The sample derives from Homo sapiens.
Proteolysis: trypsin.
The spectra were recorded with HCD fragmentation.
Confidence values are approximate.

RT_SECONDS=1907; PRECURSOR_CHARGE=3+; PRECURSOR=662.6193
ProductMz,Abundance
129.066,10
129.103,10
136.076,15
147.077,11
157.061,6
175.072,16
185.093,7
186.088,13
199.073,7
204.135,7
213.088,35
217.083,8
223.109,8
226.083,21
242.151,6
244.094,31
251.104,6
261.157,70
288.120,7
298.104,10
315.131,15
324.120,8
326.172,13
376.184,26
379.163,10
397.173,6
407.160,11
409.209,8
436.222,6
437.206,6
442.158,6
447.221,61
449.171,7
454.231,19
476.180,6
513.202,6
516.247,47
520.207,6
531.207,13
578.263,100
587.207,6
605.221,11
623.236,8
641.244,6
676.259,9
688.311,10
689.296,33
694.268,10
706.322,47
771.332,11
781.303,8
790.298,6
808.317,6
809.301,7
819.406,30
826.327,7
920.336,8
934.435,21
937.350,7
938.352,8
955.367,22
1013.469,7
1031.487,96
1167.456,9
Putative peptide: SSSYSEANEPDLQMAN[+0.9840]GGK
Estimated probability: 99%
Mods: deamidation on N16
Theoretical neutral mass: 1984.8320 Da
Bond coverage: 12 of 18
Observed mass: 1984.836 Da
Residues whose order the peaks leave open: S3-E6, A7-N8, G18-K19
Peak annotations:
129.103 → y1-H2O
136.076 → imm Y
147.077 → a2
157.061 → b2-H2O
175.072 → b2
185.093 → internal PD-CO
186.088 → internal AN
199.073 → internal SE-H2O
204.135 → y2
213.088 → internal PD
217.083 → internal SE
223.109 → internal SY-CO
242.151 → internal LQ
244.094 → b3-H2O
251.104 → internal SY
261.157 → y3
288.120 → internal SEA
315.131 → internal EAN
326.172 → internal PDL
376.184 → y4
407.160 → b4-H2O
447.221 → y5
454.231 → internal PDLQ
516.247 → y10(2+)
578.263 → y6
623.236 → b6-H2O
641.244 → b6
689.296 → y7-NH3
694.268 → b7-H2O
706.322 → y7
808.317 → b8-H2O
809.301 → b8-NH3
819.406 → y8
826.327 → b8
934.435 → y9
937.350 → b9-H2O
938.352 → b9-H2O 13C
955.367 → b9
1013.469 → y10-H2O
1031.487 → y10
1167.456 → b11